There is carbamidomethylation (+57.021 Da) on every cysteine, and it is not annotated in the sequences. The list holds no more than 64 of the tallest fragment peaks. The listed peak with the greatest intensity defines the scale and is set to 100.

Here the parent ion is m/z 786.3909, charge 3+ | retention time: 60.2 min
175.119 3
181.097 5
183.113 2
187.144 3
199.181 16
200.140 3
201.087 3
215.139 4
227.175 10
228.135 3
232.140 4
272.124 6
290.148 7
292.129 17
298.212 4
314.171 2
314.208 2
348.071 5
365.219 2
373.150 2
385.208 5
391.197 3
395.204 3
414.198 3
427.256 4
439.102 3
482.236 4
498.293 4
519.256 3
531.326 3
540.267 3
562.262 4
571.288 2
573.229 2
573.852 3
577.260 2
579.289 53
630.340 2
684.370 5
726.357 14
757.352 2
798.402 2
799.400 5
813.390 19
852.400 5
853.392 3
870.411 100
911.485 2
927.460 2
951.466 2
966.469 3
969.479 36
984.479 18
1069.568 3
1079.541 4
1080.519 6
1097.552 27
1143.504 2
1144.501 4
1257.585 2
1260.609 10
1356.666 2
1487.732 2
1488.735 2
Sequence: LIAEAWDAGGLYQVGSFPSYGR - very strong
Mods: none | Molecular formula: C109H157N27O32 | Explained intensity: 78% | Bonds covered: 17 of 21 | Protein: Glycogen operon protein GlgX (glgX, P73608) | Observed mass: 2356.151 Da | Residues whose order the peaks leave open: A8-G9, L11-Q13
What each peak is: 175.119 [y1] | 232.140 [y2] | 395.204 [y3] | 482.236 [y4] | 579.289 [y5] | 290.148 [y5++] | 726.357 [y6] | 813.390 [y7] | 870.411 [y8] | 969.479 [y9] | 227.175 [b2] | 298.212 [b3] | 427.256 [b4] | 498.293 [b5] | 684.370 [b6] | 799.400 [b7] | 927.460 [b9] | 984.479 [b10] | 562.262 [y5-NH3] | 852.400 [y8-H2O] | 853.392 [y8-NH3] | 951.466 [y9-H2O] | 1080.519 [y10-NH3] | 540.267 [y10-H2O++] | 1356.666 [y12-NH3] | 966.469 [b10-H2O] | 199.181 [a2] | 200.140 [int. QV-CO] | 201.087 [int. AE] | 228.135 [int. QV] | 272.124 [int. AEA] | 292.129 [int. YQ] | 314.171 [int. IAE] | 373.150 [int. AWD] | 385.208 [int. IAEA] | 391.197 [int. YQV]

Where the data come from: Organism: Synechocystis sp. PCC 6803 substr. GT-I. Sample conditions: strain: PCC 6803 substrain GT-I; material: cells; medium: BG-11; setting: turbidostat photobioreactor, artificial day-night light regime, 7% CO2. The digestion used trypsin. MS instrument: Q Exactive HF | fragmentation: HCD.